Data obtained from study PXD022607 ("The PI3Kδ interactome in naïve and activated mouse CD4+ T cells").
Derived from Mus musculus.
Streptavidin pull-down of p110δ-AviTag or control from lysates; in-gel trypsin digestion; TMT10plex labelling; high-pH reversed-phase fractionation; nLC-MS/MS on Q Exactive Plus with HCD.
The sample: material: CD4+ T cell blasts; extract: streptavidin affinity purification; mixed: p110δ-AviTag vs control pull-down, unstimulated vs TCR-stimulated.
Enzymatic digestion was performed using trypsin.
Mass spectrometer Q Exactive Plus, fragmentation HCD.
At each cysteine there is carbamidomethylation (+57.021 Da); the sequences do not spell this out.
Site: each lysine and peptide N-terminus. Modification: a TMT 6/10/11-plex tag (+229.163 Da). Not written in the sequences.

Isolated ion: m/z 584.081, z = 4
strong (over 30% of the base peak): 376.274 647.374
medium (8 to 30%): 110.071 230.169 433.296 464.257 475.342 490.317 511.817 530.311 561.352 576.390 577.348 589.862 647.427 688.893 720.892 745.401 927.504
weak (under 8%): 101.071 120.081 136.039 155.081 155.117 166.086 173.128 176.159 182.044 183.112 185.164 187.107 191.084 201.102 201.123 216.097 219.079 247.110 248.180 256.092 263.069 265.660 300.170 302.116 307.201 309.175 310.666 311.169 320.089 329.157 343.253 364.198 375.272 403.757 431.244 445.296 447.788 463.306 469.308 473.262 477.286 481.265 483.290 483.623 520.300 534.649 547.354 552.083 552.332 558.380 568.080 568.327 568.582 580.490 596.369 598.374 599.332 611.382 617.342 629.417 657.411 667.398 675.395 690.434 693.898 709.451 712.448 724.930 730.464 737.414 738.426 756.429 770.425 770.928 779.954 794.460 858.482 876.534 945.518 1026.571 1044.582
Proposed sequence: LNRLPAAGVGDM[Oxidation]VM[Oxidation]ATVK (near certain)
Mods: oxidation on M12 and oxidation on M14
Elemental formula: C95[13C]8H179N25[15N]2O29S2
Calculated mass: 2332.3013 Da
Cleavages seen: 13 of 17
Protein match: Large ribosomal subunit protein uL14 (Rpl23, P62830)
Residues: 49-66
Species: Mus musculus
Peak annotations:
* 173.128 = internal-TV-CO
* 183.112 = internal-TV-H2O
* 191.084 = internal-M[Oxidation]A-CO
* 201.123 = internal-TV
* 219.079 = internal-M[Oxidation]A
* 230.169 = cleaved tag
* 247.110 = internal-M[Oxidation]V
* 263.069 = internal-DM[Oxidation]
* 307.201 = b3^2
* 320.089 = internal-GDM[Oxidation]
* 343.253 = b1
* 376.274 = y1
* 403.757 = b5-NH3^2
* 447.788 = b6^2
* 475.342 = y2
* 511.817 = b8^2
* 558.380 = y3-H2O
* 561.352 = b9^2
* 568.080 = parent-CH4SO^4
* 568.327 = parent-CH4SO^4 13C
* 568.582 = parent-CH4SO^4 13C2
* 576.390 = y3
* 589.862 = b10^2
* 596.369 = b3-NH3
* 629.417 = y4-H2O
* 647.374 = b11^2
* 647.427 = y4
* 709.451 = b4-NH3
* 720.892 = b12^2
* 730.464 = y5-CH4SO
* 770.425 = b13^2
* 770.928 = b13^2 13C
* 794.460 = y5